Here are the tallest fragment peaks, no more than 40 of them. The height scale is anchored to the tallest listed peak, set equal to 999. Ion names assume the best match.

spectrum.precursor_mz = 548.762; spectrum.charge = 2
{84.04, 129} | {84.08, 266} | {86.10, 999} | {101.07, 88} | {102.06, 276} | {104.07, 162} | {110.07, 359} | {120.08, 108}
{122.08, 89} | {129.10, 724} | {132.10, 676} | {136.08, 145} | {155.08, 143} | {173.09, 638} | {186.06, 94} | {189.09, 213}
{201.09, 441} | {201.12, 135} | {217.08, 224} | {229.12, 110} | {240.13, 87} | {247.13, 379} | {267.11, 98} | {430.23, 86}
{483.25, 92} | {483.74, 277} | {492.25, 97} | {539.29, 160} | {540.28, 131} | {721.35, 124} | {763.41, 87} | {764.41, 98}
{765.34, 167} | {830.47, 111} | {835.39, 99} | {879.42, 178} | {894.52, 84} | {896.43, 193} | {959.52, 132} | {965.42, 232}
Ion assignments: {"86.10": "imm L/I", "132.10": "y1", "173.09": "a2", "201.09": "b2", "247.13": "y2", "102.06": "imm E", "84.08": "imm K-NH3", "965.42": "b8", "896.43": "y7", "136.08": "imm Y", "84.04": "imm E-H2O", "721.35": "b6", "229.12": "y2-H2O", "101.07": "imm Q", "430.23": "b4"}
Likeliest peptide: AEKTYQEDL
Probability correct: 0.99
Modified residues: none
Theoretical neutral mass: 1095.5084 Da
Intensity explained: 54%
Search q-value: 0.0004
Order not fixed by the main ion series: A1-E2, K3-T4, Y5-Q6

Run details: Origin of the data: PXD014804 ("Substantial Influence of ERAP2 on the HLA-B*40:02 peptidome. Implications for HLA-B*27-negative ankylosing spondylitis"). Biological source: Homo sapiens. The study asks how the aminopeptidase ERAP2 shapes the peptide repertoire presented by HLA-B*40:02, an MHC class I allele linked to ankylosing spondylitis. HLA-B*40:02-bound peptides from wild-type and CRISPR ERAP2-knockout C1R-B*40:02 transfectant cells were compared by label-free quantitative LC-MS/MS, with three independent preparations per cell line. HLA class I peptides immunopurified from 1x10^9 cells with W6/32 antibody, eluted with 1% TFA, 5 kDa filtered; Reprosil C18-Aqua capillary column, 180 min 7-40% acetonitrile gradient, Q Exactive Plus data-dependent MS/MS. Conditions of this sample: strain: HMy2.C1R transfected with HLA-B*40:02; material: B lymphoblastoid cells; extract: HLA class I-bound peptides (W6/32 immunoaffinity, acid elution). Sample preparation did not include digestion with a protease. Fragmented using HCD.